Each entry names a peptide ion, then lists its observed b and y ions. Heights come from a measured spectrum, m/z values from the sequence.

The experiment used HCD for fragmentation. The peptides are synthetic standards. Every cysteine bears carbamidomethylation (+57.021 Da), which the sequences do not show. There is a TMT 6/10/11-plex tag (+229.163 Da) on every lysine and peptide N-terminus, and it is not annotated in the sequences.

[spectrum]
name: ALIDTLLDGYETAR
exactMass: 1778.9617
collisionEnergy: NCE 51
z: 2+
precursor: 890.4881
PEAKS
301.207, Intensität 100 (b1+)
175.119, Intensität 51 (y1+)
414.291, Intensität 46 (b2+)
642.402, Intensität 44 (b4+)
696.331, Intensität 20 (y6+)
743.450, Intensität 15 (b5+)
347.204, Intensität 14 (y3+)
527.375, Intensität 13 (b3+)
246.156, Intensität 11 (y2+)
856.534, Intensität 3 (b6+)
476.246, Intensität 2 (y4+)
639.310, Intensität 1 (y5+)

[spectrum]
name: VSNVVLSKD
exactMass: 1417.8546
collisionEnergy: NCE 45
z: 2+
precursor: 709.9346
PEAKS
530.314, Intensität 100 (b3+)
629.382, Intensität 80 (b4+)
329.239, Intensität 62 (b1+)
728.450, Intensität 53 (b5+)
578.335, Intensität 41 (y3+)
416.271, Intensität 34 (b2+)
691.419, Intensität 30 (y4+)
491.303, Intensität 19 (y2+)
790.487, Intensität 17 (y5+)
841.534, Intensität 15 (b6+)
1090.631, Intensität 7 (y8+)
889.556, Intensität 5 (y6+)
928.567, Intensität 2 (b7+)
1003.599, Intensität 2 (y7+)
134.045, Intensität 1 (y1+)

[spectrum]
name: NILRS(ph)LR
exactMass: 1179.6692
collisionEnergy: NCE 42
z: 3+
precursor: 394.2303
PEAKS
344.213, Intensität 100 (b1+)
175.119, Intensität 42 (y1+)
457.297, Intensität 41 (b2+)
288.203, Intensität 16 (y2+)
363.745, Intensität 14 (b4++)
570.381, Intensität 6 (b3+)

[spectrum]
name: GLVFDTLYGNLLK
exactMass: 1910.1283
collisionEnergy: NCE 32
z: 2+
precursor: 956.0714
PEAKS
761.440, Intensität 100 (b5+)
376.276, Intensität 74 (y1+)
499.344, Intensität 67 (b3+)
1150.703, Intensität 64 (y8+)
400.276, Intensität 52 (b2+)
773.508, Intensität 51 (y5+)
936.572, Intensität 47 (y6+)
975.571, Intensität 43 (b7+)
1412.799, Intensität 38 (y10+)
489.360, Intensität 34 (y2+)
862.487, Intensität 32 (b6+)
1265.730, Intensität 27 (y9+)
1138.635, Intensität 26 (b8+)
646.413, Intensität 24 (b4+)
1309.699, Intensität 21 (b10+)
1422.783, Intensität 21 (b11+)
1049.656, Intensität 19 (y7+)
1535.867, Intensität 18 (b12+)
602.444, Intensität 17 (y3+)
287.192, Intensität 16 (b1+)
1511.867, Intensität 16 (y11+)
716.487, Intensität 13 (y4+)
1195.656, Intensität 10 (b9+)
1624.951, Intensität 4 (y12+)

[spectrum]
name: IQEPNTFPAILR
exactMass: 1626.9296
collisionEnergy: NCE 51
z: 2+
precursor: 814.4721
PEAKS
343.254, Intensität 100 (b1+)
175.119, Intensität 84 (y1+)
471.313, Intensität 82 (b2+)
600.355, Intensität 75 (b3+)
811.451, Intensität 21 (b5+)
472.324, Intensität 18 (y4+)
569.377, Intensität 18 (y5+)
288.203, Intensität 13 (y2+)
716.445, Intensität 6 (y6+)
912.499, Intensität 6 (b6+)
697.408, Intensität 5 (b4+)
1028.589, Intensität 5 (y9+)
817.493, Intensität 2 (y7+)
1059.567, Intensität 1 (b7+)

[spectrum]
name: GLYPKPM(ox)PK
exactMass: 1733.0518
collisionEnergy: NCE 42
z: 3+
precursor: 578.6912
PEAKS
473.328, Intensität 100 (y2+)
400.276, Intensität 68 (b2+)
563.339, Intensität 65 (b3+)
509.328, Intensität 40 (b5++)
287.192, Intensität 36 (b1+)
376.276, Intensität 19 (y1+)
717.417, Intensität 8 (y4+)
586.367, Intensität 7 (y6++)
557.855, Intensität 5 (b6++)
660.392, Intensität 4 (b4+)
1017.650, Intensität 3 (b5+)
237.168, Intensität 2 (y2++)
679.899, Intensität 2 (b8++)
620.364, Intensität 1 (y3+)
631.373, Intensität 1 (b7++)

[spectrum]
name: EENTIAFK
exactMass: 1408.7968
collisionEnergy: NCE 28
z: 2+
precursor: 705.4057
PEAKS
594.381, Intensität 100 (y3+)
703.346, Intensität 92 (b4+)
887.467, Intensität 81 (b6+)
376.276, Intensität 78 (y1+)
523.344, Intensität 73 (y2+)
816.430, Intensität 72 (b5+)
359.213, Intensität 63 (b1+)
488.255, Intensität 54 (b2+)
602.298, Intensität 48 (b3+)
707.465, Intensität 36 (y4+)
1034.536, Intensität 35 (b7+)
922.556, Intensität 30 (y6+)
1051.599, Intensität 28 (y7+)
808.513, Intensität 22 (y5+)

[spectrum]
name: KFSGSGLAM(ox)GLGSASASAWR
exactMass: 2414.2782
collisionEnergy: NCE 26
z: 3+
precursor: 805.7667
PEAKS
762.436, Intensität 100 (b11++)
892.427, Intensität 83 (y9+)
603.866, Intensität 67 (b8++)
677.384, Intensität 67 (b9++)
568.347, Intensität 50 (b7++)
705.894, Intensität 50 (b10++)
790.947, Intensität 33 (b12++)
1062.533, Intensität 33 (y11+)
834.463, Intensität 17 (b13++)
835.406, Intensität 17 (y8+)

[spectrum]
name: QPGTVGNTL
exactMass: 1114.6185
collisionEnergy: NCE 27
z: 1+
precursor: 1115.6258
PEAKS
758.404, Intensität 100 (y8+)
358.229, Intensität 51 (b1+)
712.419, Intensität 28 (b5+)
613.351, Intensität 13 (b4+)
883.484, Intensität 11 (b7+)
984.531, Intensität 11 (b8+)
769.441, Intensität 6 (b6+)
512.303, Intensität 4 (b3+)
455.282, Intensität 2 (b2+)
503.282, Intensität 1 (y5+)

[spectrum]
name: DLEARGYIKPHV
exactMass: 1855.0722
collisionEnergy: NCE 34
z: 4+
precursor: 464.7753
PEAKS
502.301, Intensität 100 (b9+++)
493.305, Intensität 38 (y6++)
517.777, Intensität 18 (b7++)
255.145, Intensität 12 (y2+)
534.652, Intensität 11 (b10+++)
587.324, Intensität 11 (b3+)
580.338, Intensität 9 (b11+++)
345.197, Intensität 8 (b1+)
352.198, Intensität 8 (y3+)
423.926, Intensität 5 (y9+++)
458.281, Intensität 5 (b2+)
436.245, Intensität 4 (b6++)
118.086, Intensität 3 (y1+)
407.735, Intensität 3 (b5++)
574.319, Intensität 3 (b8++)
521.816, Intensität 1 (y7++)

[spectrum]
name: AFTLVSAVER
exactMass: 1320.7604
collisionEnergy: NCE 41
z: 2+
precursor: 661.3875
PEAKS
175.119, Intensität 100 (y1+)
662.407, Intensität 81 (b4+)
549.323, Intensität 59 (b3+)
301.207, Intensität 52 (b1+)
761.476, Intensität 29 (b5+)
448.276, Intensität 28 (b2+)
848.508, Intensität 24 (b6+)
1021.568, Intensität 16 (y9+)
561.299, Intensität 14 (y5+)
874.499, Intensität 14 (y8+)
660.367, Intensität 12 (y6+)
773.452, Intensität 11 (y7+)
304.162, Intensität 10 (y2+)
474.267, Intensität 9 (y4+)
919.545, Intensität 9 (b7+)
403.230, Intensität 6 (y3+)
1018.613, Intensität 2 (b8+)

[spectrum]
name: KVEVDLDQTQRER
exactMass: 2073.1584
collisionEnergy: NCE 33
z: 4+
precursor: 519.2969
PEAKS
629.376, Intensität 100 (b7++)
409.217, Intensität 92 (y6++)
515.321, Intensität 88 (b5++)
523.273, Intensität 45 (y8++)
634.023, Intensität 19 (b12+++)
175.119, Intensität 18 (y1+)
408.273, Intensität 13 (b3++)
571.863, Intensität 12 (b6++)
294.218, Intensität 9 (b1++)
744.376, Intensität 8 (y12++)
457.807, Intensität 7 (b4++)
591.009, Intensität 7 (b11+++)
343.752, Intensität 5 (b2++)
693.406, Intensität 5 (b8++)
304.162, Intensität 4 (y2+)
345.188, Intensität 3 (y5++)
580.786, Intensität 2 (y9++)
588.321, Intensität 2 (y4+)
694.842, Intensität 2 (y11++)
466.731, Intensität 1 (y7++)

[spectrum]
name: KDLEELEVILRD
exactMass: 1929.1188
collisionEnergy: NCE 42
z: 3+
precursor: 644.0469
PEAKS
658.379, Intensität 100 (b7++)
351.731, Intensität 90 (b2++)
537.316, Intensität 58 (b5++)
593.858, Intensität 33 (b6++)
472.794, Intensität 31 (b4++)
615.382, Intensität 20 (y5+)
707.913, Intensität 18 (b8++)
1228.678, Intensität 15 (y10+)
857.509, Intensität 13 (y7+)
744.425, Intensität 12 (y6+)
986.552, Intensität 10 (y8+)
290.146, Intensität 8 (y2+)
408.273, Intensität 7 (b3++)
516.314, Intensität 7 (y4+)
1343.705, Intensität 7 (y11+)
294.218, Intensität 6 (b1++)
403.230, Intensität 6 (y3+)
1115.594, Intensität 6 (y9+)
820.997, Intensität 4 (b10++)
1073.624, Intensität 4 (b5+)
1315.751, Intensität 4 (b7+)
702.455, Intensität 3 (b2+)